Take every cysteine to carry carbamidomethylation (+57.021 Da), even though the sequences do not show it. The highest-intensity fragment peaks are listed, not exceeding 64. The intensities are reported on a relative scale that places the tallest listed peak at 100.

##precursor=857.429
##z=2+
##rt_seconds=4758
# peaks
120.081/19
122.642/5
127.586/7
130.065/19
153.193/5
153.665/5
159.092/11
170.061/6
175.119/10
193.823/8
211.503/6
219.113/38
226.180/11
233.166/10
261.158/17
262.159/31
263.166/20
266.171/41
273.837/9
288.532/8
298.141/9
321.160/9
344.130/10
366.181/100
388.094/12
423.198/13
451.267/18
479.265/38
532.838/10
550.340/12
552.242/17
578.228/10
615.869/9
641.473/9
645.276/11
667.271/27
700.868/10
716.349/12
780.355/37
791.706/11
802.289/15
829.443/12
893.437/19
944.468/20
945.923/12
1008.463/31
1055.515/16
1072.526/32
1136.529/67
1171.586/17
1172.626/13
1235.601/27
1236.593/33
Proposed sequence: AFFLVQDIIDETM[Oxidation]R
Est. probability: 0.99
Modified residues: oxidation on M13
Molecular formula: C77H120N18O24S
Matched intensity: 58%
Bond coverage: 11 of 13
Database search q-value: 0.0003
From protein: Macrophage colony-stimulating factor 1 (Csf1, P07141)
Position in protein: 85-98
Taxon: Mus musculus
Precursor neutral mass: 1712.843 Da
Peak assignments: 120.081: immonium F | 175.119: y1 | 219.113: b2 | 233.166: int(FL-CO) | 261.158: int(FL) | 366.181: b3 | 423.198: y3 | 451.267: a4 | 479.265: b4 | 552.242: y4 | 667.271: y5 | 780.355: y6 | 829.443: y7-CH4SO | 893.437: y7 | 944.468: y8-CH4SO | 1008.463: y8 | 1072.526: y9-CH4SO | 1136.529: y9 | 1171.586: y10-CH4SO | 1235.601: y10

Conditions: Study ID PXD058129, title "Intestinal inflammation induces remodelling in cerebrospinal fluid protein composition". Taxon: Mus musculus. Conditions of this sample: material: cerebrospinal fluid; extract: ENRICH-iST bead enrichment. Digested with trypsin. The mass spectrometer used for acquisition was Q Exactive.